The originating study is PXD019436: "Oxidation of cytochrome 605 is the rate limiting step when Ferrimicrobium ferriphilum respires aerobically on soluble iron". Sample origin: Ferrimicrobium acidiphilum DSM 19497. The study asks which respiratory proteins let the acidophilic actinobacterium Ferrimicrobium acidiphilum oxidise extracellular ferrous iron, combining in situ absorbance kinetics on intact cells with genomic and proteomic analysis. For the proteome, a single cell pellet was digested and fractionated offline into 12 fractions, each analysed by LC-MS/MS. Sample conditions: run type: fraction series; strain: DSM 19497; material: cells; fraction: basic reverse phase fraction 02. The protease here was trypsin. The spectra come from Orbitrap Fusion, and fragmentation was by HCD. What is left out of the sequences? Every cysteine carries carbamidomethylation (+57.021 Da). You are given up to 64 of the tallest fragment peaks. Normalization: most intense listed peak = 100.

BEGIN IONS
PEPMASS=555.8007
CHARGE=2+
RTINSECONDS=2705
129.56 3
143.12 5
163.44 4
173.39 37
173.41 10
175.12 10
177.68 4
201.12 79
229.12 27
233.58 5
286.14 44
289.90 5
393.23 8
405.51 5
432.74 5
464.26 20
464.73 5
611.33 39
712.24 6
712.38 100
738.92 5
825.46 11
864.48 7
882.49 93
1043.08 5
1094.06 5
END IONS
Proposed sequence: DLGLTFAAFR [confident, 99%]
Modified residues: none | Explained intensity: 81% | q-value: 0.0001 | Protein's organism: Ferrimicrobium acidiphilum | Residues whose order the peaks leave open: D1-L2, A8-F9
Peaks accounted for: 712.38 -> y6, 882.49 -> y8, 201.12 -> a2, 286.14 -> b3, 611.33 -> y5, 229.12 -> b2, 464.26 -> y4, 825.46 -> y7, 175.12 -> y1, 393.23 -> y3, 864.48 -> y8-H2O, 432.74 -> y8-H2O^2